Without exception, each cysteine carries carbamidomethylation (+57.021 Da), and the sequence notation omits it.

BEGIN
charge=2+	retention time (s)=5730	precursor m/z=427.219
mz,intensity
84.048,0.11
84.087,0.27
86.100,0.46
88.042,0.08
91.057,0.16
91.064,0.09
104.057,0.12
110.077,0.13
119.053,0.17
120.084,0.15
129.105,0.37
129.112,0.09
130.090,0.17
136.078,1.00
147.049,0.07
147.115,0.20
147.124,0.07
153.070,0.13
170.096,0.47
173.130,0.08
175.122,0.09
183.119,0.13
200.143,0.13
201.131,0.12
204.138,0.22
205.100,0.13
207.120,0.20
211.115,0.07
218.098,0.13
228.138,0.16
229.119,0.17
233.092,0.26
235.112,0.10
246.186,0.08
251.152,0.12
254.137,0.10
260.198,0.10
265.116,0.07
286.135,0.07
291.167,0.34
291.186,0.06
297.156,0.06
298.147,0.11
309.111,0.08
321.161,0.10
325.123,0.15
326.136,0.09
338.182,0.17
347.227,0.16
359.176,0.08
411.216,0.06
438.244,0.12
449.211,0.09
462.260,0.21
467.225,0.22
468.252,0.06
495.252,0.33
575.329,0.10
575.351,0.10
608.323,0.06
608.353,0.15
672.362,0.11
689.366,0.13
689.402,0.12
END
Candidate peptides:
1) NMLGFSGK (99%)
PTMs: none
Chemical formula: C37H60N10O11S
Calculated monoisotopic mass: 852.4164 Da
Matched intensity: 29%
Backbone bonds with an ion: 6 of 7
From protein: Purine nucleoside phosphorylase DeoD-type (deoD, P56463)
Taxon: Helicobacter pylori
Order not shown by the fragments: N1-M2
Fragment matches: imm. L/I (86.100); y1-18 (129.105); y3 (291.167); y5 (495.252); y2 (204.138); y1 (147.115); y1-17 (130.090); imm. F (120.084); y6 (608.353); a2 (218.098); y4 (438.244); imm. M (104.057); b3 (359.176); y4-17^2+ (211.115)

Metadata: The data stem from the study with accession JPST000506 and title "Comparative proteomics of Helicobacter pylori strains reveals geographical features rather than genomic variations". Digest: trypsin.